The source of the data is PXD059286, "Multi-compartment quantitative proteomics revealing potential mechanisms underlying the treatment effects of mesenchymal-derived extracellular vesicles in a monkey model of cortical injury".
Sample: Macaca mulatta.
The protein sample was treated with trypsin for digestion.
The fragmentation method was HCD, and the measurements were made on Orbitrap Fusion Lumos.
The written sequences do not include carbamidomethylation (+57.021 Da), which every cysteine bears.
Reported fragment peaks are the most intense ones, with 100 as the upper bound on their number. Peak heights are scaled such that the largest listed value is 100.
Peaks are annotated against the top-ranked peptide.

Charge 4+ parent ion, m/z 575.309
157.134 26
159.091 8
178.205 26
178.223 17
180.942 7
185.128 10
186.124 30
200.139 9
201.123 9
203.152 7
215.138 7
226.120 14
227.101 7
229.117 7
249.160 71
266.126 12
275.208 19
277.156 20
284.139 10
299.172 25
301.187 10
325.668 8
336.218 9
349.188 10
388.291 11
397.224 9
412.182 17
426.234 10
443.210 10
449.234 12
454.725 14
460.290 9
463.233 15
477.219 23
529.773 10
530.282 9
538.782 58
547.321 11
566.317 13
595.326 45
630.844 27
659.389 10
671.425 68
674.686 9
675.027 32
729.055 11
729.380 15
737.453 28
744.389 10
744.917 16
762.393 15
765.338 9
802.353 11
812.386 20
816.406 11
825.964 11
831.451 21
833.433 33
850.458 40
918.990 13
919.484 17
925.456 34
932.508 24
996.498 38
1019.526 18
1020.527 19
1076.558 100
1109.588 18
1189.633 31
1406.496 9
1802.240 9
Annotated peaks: 1076.558 y9, 249.160 a2, 671.425 y5, 538.782 y9^2+, 595.326 y10^2+, 925.456 b7, 1189.633 y10, 186.124 GK internal, 630.844 y11^2+, 157.134 LA-28 internal, 299.172 NLA internal, 932.508 y7, 831.451 y6, 277.156 b2, 275.208 y2, 1020.527 b8-18, 1019.526 y8, 1109.588 b9, 919.484 y15^2+ isotope, 463.233 b7^2+, 454.725 b7-17^2+, 918.990 y15^2+, 388.291 y3, 729.055 y18^3+, 284.139 PW internal, 185.128 LA internal, 529.773 y9-18^2+, 349.188 YGK internal, 674.686 y17^3+, 336.218 y5^2+, 397.224 y10^3+, 159.091 immonium W
Peptide call: IYGKWYNLAIGSTCPWLKK - high, 98%
Molecular formula: C110H164N26O26S; Calculated monoisotopic mass: 2297.2031 Da; Share of listed intensity explained: 59%; Bond coverage: 13 of 18; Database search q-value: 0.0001; Order not shown by the fragments: G3-K4, W5-N7, P15-W16